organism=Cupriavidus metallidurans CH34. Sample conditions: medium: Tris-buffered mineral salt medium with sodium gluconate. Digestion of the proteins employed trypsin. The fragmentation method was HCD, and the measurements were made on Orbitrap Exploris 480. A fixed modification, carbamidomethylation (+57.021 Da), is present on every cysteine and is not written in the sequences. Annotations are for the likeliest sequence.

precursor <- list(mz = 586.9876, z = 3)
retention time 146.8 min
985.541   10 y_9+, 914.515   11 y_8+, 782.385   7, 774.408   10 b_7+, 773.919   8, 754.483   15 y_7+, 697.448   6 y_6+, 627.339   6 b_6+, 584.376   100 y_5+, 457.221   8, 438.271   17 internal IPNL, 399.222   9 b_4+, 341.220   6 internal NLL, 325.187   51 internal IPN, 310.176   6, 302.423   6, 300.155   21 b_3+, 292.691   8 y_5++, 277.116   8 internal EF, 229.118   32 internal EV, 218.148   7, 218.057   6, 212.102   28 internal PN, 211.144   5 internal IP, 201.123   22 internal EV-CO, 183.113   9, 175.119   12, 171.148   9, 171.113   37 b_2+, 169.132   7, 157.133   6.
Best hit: GIEVVEFACGIPNLLK (99%)
Mods: only the fixed ones
Precursor error: +1.4 ppm
Matched intensity: 82%
Backbone bonds with an ion: 9 of 15
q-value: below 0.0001
Protein: methylmalonate-semialdehyde dehydrogenase (CoA acylating) (mmsA, Q1LRY4)
Organism: Cupriavidus metallidurans
Order not fixed by the main ion series: G1-I2, V5-E6, P12-K16